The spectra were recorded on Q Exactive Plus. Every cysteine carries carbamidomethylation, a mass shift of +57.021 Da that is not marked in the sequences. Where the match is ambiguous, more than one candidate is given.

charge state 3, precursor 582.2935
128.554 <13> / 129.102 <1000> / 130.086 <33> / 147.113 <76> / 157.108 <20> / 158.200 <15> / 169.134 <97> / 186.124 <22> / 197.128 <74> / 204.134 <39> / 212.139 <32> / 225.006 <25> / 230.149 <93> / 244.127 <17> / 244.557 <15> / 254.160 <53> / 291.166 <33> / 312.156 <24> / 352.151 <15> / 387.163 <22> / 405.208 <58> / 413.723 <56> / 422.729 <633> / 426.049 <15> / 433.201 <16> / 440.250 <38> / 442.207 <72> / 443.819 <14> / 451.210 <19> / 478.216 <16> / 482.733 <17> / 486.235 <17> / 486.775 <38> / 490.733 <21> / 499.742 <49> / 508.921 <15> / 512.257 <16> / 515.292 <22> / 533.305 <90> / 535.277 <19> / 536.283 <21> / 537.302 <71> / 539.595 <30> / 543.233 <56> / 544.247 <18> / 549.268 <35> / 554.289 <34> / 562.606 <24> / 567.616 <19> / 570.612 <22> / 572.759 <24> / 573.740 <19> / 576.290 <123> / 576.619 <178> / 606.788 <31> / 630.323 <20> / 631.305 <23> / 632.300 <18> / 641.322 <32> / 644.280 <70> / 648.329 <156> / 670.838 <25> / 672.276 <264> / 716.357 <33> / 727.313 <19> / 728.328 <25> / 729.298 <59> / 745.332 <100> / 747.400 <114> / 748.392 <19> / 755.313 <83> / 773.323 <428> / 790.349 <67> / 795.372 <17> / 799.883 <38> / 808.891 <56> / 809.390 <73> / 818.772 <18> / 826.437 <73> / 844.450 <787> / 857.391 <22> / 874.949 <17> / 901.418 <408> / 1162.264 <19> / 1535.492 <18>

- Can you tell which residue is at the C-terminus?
  That is lysine (K).

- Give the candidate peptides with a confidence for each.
  1. RPCEETKPVDKNSGK - 0.99

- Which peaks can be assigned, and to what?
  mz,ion
147.113,y1
204.134,y2
291.166,y3
405.208,y4
533.305,y5
648.329,y6
747.400,y7
844.450,y8
422.729,y8(2+)
486.775,y9(2+)
537.302,y10(2+)
254.160,b2
543.233,b4
672.276,b5
773.323,b6
387.163,b6(2+)
901.418,b7
451.210,b7(2+)
499.742,b8(2+)
549.268,b9(2+)
606.788,b10(2+)
670.838,b11(2+)
799.883,b14(2+)
129.102,y1-18
130.086,y1-17
186.124,y2-18
515.292,y5-18
630.323,y6-18
631.305,y6-17
826.437,y8-18
413.723,y8-18(2+)
755.313,b6-18
442.207,b7-18(2+)
490.733,b8-18(2+)
644.280,a5
745.332,a6
576.290,p-18(3+)
576.619,p-17(3+)
169.134,PV-28 internal
197.128,PV internal
212.139,TK-18 internal
230.149,TK internal
244.127,DK internal
312.156,PVD internal
440.250,KPVD internal
554.289,PVDKN internal
641.322,PVDKNS internal
632.300,y6-17+i
748.392,y7+i